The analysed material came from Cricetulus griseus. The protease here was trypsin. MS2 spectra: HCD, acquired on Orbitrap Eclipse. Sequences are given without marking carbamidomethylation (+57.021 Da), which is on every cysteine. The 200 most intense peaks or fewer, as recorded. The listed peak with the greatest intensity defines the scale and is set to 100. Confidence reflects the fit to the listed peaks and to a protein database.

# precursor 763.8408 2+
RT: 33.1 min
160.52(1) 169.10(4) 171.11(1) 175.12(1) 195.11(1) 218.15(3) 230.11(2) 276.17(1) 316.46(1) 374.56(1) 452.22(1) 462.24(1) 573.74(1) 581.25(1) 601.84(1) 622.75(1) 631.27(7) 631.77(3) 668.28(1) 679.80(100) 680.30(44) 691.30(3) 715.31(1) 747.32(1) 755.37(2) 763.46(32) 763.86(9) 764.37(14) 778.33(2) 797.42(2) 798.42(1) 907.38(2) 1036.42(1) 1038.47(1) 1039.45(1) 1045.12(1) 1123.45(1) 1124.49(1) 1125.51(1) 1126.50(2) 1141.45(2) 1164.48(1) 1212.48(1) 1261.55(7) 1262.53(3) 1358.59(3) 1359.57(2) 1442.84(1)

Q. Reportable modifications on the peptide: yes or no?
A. No, there is none to report.

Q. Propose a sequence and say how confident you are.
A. PAPPQEESPCSEAK
Reliability: 99%
Lower-ranked matches: none found

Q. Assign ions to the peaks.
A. 169.10 -> b2 | 195.11 -> int. PP | 218.15 -> y2 | 573.74 -> y10-18^2 | 622.75 -> y11-17^2 | 631.27 -> y11^2 | 631.77 -> y11^2+i | 679.80 -> y12^2 | 680.30 -> y12^2+i | 691.30 -> y6 | 715.31 -> y13^2 | 778.33 -> y7 | 907.38 -> y8 | 1036.42 -> y9 | 1164.48 -> y10 | 1261.55 -> y11 | 1358.59 -> y12